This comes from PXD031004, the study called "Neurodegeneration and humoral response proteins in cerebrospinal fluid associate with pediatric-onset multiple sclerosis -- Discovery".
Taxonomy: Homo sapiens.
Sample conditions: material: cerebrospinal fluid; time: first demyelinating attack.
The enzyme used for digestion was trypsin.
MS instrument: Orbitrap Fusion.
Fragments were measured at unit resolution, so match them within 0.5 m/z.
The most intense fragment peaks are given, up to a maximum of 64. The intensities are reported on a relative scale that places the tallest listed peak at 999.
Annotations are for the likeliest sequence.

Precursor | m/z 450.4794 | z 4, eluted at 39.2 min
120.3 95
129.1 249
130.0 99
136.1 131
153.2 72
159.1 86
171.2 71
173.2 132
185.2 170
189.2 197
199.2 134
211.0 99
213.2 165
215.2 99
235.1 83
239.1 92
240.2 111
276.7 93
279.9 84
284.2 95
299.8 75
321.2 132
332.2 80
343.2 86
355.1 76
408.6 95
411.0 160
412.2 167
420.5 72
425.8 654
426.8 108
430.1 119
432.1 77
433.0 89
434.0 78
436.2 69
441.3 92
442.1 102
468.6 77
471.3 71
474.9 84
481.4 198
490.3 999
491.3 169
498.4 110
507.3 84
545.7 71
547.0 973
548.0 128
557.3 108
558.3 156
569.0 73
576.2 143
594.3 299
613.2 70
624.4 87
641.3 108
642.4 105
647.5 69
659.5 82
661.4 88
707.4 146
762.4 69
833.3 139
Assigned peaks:
y8(2+): 490.3
y9(2+) +L: 547.0
b5: 507.3
b6 +S: 594.3
b7 +L: 707.4
b8(2+) +L: 411.0
y4-H2O: 557.3
y6-NH3: 762.4
b6-H2O: 576.2
y7(2+) or y11-H2O(3+): 425.8
Plausible peptides:
1) KCSTSSLLEACTFRRP [near certain]
Modifications: none; Elemental formula: C75H127N23O24S2; Calculated monoisotopic mass: 1797.8866 Da; Error: +1.1 ppm; Intensity explained: 39%; Species: Homo sapiens; Precursor neutral mass: 1797.888 Da